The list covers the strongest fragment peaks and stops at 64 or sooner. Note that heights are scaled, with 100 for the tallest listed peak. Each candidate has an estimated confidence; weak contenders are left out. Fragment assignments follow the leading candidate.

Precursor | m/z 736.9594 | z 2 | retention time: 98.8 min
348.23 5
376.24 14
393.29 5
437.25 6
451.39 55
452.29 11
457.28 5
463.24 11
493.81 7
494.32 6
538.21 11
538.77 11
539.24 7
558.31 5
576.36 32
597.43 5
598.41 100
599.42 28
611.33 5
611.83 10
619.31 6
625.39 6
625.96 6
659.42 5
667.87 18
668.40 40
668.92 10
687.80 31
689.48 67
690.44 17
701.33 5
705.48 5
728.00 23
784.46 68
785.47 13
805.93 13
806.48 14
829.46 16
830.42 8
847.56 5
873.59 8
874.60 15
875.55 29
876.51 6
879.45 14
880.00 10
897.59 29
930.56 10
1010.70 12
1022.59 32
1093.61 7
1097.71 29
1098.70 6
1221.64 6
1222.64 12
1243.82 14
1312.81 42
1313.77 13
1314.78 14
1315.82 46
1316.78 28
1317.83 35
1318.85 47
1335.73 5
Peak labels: {"348.23": "a1", "376.24": "b1", "451.39": "y1", "452.29": "y1 M+1", "463.24": "b2", "558.31": "b3-H2O", "576.36": "b3", "598.41": "y2", "599.42": "y2 M+1", "689.48": "b4", "690.44": "b4 M+1", "728.00": "parent-H2O^2", "784.46": "y3", "785.47": "y3 M+1", "847.56": "a5", "875.55": "b5", "876.51": "b5 M+1", "897.59": "y4", "1010.70": "y5", "1022.59": "b6", "1097.71": "y6", "1098.70": "y6 M+1"}
Possible identities:
* [TMTpro]-ASLIWFK[TMTpro] (0.99)
Modified residues: a TMTpro tag on the N-terminus and a TMTpro tag on K7; Chemical formula: C60[13C]14H115N11[15N]4O15; Matched intensity: 50%; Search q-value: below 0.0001; Residues the ladder does not order: none

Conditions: Sample organism: Streptomyces formicae. Recorded for this sample: material: whole-cell biomass; medium: SFM agar; time: 5 days growth. Peptides were produced with trypsin as the protease. Instrument: Orbitrap Eclipse, CID. MS2 resolution: low (0.5 m/z tolerance).